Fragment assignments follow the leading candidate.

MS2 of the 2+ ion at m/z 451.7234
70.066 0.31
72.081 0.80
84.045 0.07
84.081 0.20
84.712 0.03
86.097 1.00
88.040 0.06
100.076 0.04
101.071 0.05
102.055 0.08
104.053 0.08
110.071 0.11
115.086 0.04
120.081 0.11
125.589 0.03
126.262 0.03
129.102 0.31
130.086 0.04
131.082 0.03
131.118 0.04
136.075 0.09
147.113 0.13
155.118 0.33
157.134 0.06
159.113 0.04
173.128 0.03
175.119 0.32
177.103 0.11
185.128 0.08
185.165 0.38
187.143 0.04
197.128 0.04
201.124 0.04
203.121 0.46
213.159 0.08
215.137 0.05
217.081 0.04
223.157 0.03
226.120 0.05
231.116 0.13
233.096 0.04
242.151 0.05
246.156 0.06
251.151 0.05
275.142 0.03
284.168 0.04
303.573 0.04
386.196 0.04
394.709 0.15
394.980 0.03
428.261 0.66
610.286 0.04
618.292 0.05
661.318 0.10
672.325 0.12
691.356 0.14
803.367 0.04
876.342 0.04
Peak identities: 72.081: immonium V; 428.261: y4; 203.121: a2; 175.119: y1; 70.066: immonium P; 231.116: b2; 672.325: y6; 104.053: immonium M; 102.055: immonium E; 84.045: immonium E-H2O; 88.040: immonium D; 803.367: y7
Best hit: VMEDPGVR - very likely, 95%
Modifications: none; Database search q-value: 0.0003; Precursor neutral mass: 901.432 Da; Stretches of unproven order: E3-D4, P5-V7

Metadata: Organism of origin: Bos taurus. The sample: strain: German Holstein; material: kidney cortex and medulla; medium: total mixed ration, 15% crude protein. enzyme=trypsin. MS instrument: Q Exactive HF.